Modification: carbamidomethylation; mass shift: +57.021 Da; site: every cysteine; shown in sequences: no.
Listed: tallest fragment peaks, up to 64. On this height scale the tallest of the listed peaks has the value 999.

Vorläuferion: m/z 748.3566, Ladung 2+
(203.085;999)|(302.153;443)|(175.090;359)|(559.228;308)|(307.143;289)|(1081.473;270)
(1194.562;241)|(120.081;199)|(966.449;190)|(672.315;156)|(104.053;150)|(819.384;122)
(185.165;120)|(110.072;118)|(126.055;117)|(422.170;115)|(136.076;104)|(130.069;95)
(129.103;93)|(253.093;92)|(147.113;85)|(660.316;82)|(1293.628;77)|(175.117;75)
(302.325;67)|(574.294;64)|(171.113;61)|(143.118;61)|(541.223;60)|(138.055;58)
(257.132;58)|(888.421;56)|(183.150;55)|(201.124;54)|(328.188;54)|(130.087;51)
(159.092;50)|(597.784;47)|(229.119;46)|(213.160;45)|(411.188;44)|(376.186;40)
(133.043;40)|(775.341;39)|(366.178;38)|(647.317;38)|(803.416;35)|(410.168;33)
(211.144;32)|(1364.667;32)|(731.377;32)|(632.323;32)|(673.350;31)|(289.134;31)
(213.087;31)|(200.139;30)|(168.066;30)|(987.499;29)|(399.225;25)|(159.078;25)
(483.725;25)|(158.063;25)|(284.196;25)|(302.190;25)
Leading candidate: MAVLDFFLHDCK
Confidence: 99%
Modified residues: only the fixed ones; Formula: C68H102N16O18S2; Theoretical neutral mass: 1494.6999 Da; Mass error: -0.9 ppm; Intensity explained: 80%; Bond coverage: 11 of 11; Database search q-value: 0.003; Source protein: ornithine carbamoyltransferase (QR46_4600, A0A132NMX2); Protein's organism: Giardia duodenalis
Ions assigned:
104.053 → immonium M
110.072 → immonium H
120.081 → immonium F
129.103 → y1-H2O
130.087 → y1-NH3
133.043 → immonium C(cam)
143.118 → internal AV-CO
147.113 → y1
171.113 → internal AV
175.090 → a2
185.165 → internal VL-CO
201.124 → internal LD-CO
203.085 → b2
213.160 → internal VL
229.119 → internal LD
253.093 → internal HD
284.196 → internal AVL
289.134 → y2-H2O
302.153 → b3
307.143 → y2
328.188 → internal VLD
366.178 → internal LHD
376.186 → internal LDF
399.225 → internal AVLD
410.168 → internal DFF
422.170 → y3
483.725 → y7++
541.223 → y4-H2O
559.228 → y4
597.784 → y9++
647.317 → y10++
672.315 → y5
819.384 → y6
966.449 → y7
1081.473 → y8
1194.562 → y9
1293.628 → y10
1364.667 → y11

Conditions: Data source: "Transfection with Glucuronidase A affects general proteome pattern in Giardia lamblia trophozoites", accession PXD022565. This sample is of Giardia duodenalis assemblage B origin. Sample details: strain: WBC6; material: trophozoites; genotype: wild type (untransfected); medium: modified TYI-S-33. Protease used: trypsin. The measurements used Q Exactive HF as the mass spectrometer and HCD for fragmentation.